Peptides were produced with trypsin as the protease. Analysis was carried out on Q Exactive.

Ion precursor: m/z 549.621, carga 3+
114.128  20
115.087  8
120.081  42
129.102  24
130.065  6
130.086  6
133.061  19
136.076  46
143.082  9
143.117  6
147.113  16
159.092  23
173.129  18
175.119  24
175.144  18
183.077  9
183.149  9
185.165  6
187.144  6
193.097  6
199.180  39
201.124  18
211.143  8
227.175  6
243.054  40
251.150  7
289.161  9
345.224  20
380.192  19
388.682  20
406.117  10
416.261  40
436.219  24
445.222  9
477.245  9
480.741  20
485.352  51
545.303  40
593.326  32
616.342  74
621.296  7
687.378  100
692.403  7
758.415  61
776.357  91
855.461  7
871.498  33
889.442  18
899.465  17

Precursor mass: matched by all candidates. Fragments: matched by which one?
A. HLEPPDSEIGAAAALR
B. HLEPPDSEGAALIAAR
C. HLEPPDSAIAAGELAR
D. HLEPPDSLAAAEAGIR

Selected: D, HLEPPDSLAAAEAGIR.

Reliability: 99%
Peak assignments:
687.378	y7
776.357	b7
616.342	y6
758.415	y8
416.261	y4
545.303	y5
871.498	y9
175.119	y1
436.219	b8-H2O^2
345.224	y3
388.682	b7^2
480.741	b9^2
380.192	b3
173.129	int SL-CO
201.124	int SL
889.442	b8
143.082	int AA
445.222	b8^2
477.245	b4
115.087	int AA-CO
251.150	b2